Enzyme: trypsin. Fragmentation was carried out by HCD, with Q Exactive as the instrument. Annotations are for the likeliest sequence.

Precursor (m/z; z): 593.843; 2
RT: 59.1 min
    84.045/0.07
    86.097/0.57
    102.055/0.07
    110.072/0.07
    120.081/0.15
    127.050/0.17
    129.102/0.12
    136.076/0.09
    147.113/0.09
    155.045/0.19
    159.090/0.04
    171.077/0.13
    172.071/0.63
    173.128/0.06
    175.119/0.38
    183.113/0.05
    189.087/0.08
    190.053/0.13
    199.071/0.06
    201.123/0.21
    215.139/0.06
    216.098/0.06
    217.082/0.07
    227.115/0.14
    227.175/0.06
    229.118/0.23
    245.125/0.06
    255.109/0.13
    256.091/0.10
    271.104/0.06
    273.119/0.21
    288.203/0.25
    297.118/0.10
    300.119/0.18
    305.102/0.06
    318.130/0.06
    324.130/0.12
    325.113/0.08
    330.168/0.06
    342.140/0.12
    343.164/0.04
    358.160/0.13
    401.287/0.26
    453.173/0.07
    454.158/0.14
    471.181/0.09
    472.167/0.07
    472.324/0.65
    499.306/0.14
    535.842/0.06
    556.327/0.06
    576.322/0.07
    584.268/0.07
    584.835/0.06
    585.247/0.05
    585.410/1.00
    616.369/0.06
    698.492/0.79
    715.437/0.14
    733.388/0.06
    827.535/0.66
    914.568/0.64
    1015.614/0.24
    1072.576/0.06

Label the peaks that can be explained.
y1 +R at 175.119; y2 +L at 288.203; y3 +L at 401.287; y4 +A at 472.324; y5 +L at 585.410; y6 +I at 698.492; y7 +E at 827.535; y8 +S at 914.568; y9 +T at 1015.614; b2 +GN at 172.071; b3 +T at 273.119; y9-H2O²⁺ at 499.306; y10-H2O²⁺ at 556.327; b2-NH3 at 155.045; b3-H2O at 255.109; b3-NH3 at 256.091; b4-H2O at 342.140; b5-H2O at 471.181; b5-NH3 at 472.167; b6-H2O at 584.268; b6-NH3 at 585.247; a3 at 245.125; prec-H2O²⁺ at 584.835; internal-TS-H2O at 171.077; internal-TS at 189.087; internal-SE-H2O at 199.071; internal-NT at 216.098; internal-SE at 217.082; internal-IL at 227.175; internal-TSE-H2O at 300.119; internal-TSE at 318.130; internal-SEI at 330.168; imm E-H2O at 84.045; imm L/I at 86.097; imm E at 102.055

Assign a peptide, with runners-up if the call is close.
GNTSEILALLR
Probability: 99%

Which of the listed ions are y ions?
y1, y2, y3, y4, y5, y6, y7, y8 and y9.

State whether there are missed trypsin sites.
No missed cleavages.